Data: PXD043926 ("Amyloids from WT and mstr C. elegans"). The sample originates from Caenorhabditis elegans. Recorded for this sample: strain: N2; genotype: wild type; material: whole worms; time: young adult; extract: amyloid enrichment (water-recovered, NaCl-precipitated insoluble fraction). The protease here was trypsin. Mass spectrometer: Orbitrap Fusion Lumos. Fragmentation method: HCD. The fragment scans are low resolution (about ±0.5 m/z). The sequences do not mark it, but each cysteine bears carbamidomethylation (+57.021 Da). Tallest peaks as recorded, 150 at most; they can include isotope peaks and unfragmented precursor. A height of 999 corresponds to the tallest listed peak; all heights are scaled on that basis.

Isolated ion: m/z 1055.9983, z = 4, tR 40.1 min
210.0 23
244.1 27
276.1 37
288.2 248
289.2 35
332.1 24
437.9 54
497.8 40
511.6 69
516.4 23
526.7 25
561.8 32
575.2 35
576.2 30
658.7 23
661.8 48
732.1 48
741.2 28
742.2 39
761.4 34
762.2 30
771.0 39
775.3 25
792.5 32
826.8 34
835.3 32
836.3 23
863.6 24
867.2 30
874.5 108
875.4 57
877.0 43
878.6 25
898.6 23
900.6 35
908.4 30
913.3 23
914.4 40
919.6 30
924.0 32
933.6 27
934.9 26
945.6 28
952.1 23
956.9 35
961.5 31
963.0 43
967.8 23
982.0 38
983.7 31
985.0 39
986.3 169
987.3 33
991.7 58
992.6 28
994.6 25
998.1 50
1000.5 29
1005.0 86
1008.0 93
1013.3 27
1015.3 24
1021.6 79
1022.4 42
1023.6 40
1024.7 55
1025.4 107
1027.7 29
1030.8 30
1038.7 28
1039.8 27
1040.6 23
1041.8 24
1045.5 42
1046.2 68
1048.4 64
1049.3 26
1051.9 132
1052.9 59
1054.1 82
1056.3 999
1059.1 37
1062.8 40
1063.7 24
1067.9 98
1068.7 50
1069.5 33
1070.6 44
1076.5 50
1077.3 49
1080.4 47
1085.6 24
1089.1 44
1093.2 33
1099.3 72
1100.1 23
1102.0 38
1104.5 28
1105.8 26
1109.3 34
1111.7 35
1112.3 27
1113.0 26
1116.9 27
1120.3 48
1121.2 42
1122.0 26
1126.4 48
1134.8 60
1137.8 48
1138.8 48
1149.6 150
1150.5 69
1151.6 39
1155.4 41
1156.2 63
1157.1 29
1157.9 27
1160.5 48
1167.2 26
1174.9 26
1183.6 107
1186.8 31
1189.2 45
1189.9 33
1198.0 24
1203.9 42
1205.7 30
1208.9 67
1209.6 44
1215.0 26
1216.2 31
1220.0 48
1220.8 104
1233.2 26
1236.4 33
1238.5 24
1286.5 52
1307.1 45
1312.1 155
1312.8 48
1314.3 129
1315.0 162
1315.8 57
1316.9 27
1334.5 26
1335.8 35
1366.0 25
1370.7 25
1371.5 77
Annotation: {"288.2": "y2", "516.4": "y4", "761.4": "b6", "874.5": "b7", "875.4": "b7 M+1", "919.6": "y7", "1021.6": "b8", "1112.3": "y19++", "1120.3": "b20++", "1149.6": "b9", "1150.5": "b9 M+1", "1314.3": "y23++", "1370.7": "y24++"}
Call: FRCPEALFQPSFLGMESAGIHETSYNSIMKCDIDIR picked at isotope +1
Posterior probability: 0.85
Mods: only the fixed ones | Calculated mass: 4218.9635 Da | Matched intensity: 13% | Precursor neutral mass: 4219.964 Da (M+1 peak) | Stretches of unproven order: F1-A6, P10-F12, G14-S17, A18-I20, H21-M29, K30-D32, I33-D34, I35-R36